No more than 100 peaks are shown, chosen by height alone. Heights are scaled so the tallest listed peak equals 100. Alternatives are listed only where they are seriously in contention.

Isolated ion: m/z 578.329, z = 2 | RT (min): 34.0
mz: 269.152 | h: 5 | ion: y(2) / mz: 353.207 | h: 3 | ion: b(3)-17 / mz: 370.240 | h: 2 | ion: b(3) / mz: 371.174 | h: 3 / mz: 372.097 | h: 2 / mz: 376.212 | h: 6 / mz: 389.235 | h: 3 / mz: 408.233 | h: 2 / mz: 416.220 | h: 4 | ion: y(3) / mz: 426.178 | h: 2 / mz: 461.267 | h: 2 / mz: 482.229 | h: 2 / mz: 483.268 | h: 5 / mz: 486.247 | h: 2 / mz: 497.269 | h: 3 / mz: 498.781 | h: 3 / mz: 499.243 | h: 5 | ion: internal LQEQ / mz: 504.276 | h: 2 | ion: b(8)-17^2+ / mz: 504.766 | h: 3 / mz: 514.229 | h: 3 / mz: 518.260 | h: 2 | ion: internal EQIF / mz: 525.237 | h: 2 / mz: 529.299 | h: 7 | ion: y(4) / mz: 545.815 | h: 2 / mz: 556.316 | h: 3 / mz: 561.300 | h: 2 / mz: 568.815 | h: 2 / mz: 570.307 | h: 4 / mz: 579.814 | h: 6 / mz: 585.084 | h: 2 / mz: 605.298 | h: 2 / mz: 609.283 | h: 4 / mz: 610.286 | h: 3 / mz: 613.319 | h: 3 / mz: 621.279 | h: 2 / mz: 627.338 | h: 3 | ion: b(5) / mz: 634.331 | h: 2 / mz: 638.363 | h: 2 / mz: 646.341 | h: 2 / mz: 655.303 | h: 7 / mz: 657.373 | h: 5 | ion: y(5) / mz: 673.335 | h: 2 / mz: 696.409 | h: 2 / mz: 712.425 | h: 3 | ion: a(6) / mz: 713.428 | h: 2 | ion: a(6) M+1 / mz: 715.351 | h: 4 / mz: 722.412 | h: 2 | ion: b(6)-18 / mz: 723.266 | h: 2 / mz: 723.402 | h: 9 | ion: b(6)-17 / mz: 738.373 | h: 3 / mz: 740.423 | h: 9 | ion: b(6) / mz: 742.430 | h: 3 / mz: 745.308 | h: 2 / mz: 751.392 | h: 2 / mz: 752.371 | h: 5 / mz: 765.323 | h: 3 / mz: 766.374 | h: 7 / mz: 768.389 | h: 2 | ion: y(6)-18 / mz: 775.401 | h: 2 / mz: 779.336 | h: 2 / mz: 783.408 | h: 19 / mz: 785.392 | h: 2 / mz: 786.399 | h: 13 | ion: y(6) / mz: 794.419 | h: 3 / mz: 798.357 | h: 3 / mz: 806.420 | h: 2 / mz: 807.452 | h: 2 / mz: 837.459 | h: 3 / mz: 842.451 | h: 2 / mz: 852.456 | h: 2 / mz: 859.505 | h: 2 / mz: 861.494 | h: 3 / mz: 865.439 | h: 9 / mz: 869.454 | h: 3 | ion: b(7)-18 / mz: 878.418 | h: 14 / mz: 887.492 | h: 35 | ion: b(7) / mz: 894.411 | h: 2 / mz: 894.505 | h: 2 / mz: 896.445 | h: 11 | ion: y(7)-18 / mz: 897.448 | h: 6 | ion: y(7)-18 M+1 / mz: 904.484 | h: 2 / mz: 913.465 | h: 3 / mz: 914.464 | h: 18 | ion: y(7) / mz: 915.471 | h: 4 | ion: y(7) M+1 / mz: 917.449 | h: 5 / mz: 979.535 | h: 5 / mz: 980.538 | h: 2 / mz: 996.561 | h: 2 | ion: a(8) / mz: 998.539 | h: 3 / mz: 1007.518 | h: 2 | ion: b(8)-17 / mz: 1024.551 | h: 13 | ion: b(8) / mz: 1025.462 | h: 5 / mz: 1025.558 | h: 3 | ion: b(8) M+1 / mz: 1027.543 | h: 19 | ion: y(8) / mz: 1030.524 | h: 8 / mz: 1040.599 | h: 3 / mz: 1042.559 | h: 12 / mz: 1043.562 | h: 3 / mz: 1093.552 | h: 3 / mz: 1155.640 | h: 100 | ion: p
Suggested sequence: KLQEQIFHL
Certainty: 0.99
Calculated mass: 1154.6448 Da
Backbone bonds with an ion: 8 of 8
Taxon: Homo sapiens
Measured neutral mass: 1154.643 Da

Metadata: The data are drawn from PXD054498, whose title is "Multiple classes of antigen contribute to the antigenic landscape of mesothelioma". The sample originates from Homo sapiens. Enzyme field: none; sample not digested. The data come from Bruker Daltonics timsTOF series.